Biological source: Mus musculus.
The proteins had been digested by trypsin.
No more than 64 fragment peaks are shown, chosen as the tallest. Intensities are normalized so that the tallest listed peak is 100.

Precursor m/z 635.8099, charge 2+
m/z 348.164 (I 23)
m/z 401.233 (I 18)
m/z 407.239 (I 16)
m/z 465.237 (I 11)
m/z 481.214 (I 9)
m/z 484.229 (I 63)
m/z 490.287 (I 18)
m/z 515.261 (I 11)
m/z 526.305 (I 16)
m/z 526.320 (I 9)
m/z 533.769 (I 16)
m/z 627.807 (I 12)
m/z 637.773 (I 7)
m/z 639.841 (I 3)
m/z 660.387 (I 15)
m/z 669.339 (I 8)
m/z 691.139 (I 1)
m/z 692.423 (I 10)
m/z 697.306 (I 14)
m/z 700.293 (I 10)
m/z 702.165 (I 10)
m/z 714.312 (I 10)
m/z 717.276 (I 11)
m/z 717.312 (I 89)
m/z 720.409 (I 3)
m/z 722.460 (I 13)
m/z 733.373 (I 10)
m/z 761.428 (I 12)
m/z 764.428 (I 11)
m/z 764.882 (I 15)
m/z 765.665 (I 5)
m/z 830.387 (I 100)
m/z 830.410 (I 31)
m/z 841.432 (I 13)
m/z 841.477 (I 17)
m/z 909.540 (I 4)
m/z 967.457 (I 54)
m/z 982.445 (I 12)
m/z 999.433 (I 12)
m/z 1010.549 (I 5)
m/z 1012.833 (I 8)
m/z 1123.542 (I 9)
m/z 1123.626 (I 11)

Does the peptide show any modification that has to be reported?
Nope.

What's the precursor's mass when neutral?
Computed: 1269.605 Da. Method: (m/z − 1.00728) × 2.

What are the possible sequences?
FGVHLDSNEPR
Reliability: 99%

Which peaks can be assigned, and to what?
ion	m/z
y4	515.261
y6	717.312
y7	830.410
y8	967.457
y8++	484.229
y9++	533.769
y10	1123.542
b6	669.339
y6-NH3	700.293
b9-NH3	982.445
GVHL internal	407.239

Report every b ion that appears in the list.
b6.